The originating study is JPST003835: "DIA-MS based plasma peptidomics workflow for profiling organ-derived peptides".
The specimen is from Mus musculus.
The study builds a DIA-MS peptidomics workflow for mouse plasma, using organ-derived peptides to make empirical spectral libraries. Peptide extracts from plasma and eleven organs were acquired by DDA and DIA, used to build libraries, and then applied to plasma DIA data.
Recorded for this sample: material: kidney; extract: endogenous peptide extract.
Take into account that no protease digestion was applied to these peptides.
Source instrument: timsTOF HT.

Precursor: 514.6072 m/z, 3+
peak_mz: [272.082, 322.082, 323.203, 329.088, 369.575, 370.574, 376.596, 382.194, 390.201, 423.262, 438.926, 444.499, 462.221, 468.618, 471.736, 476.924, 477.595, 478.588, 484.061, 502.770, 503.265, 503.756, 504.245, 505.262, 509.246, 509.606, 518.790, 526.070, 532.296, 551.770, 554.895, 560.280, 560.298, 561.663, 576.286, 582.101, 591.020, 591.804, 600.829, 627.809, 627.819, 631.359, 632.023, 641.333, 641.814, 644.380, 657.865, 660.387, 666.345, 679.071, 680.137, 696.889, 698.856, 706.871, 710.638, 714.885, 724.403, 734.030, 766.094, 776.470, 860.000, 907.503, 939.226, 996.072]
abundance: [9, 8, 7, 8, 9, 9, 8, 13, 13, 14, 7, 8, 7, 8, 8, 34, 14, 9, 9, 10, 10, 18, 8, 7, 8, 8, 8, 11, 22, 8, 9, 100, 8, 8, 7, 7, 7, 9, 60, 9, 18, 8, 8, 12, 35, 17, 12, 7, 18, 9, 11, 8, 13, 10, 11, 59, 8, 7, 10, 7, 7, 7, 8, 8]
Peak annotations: 423.262 -> y_3+ +YLK | 666.345 -> y_5+ +QD | 907.503 -> y_7+ +QL | 532.296 -> y_8++ +R | 600.829 -> y_9++ +H | 714.885 -> y_11++ +DL | 476.924 -> y_11+++ | 382.194 -> b_6++ | 502.770 -> b_8++ +LQ | 560.280 -> b_9++ +D | 641.814 -> b_10++ +Y | 551.770 -> b_9-NH3++
Putative peptide: [Acetyl]-ADLHRQLQDYLK
Confidence: 0.99
Alternative assignments: nothing close
Formula: C68H108N20O21 | Error: -0.0 ppm | Matched intensity: 44% | Bonds covered: 9 of 11 | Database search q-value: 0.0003 | Source protein: Vesicle transport protein SFT2C (Sft2d3, Q9CSV6) | Organism: Mus musculus | Precursor neutral mass: 1540.800 Da | Residues the ladder does not order: D2-L3, L11-K12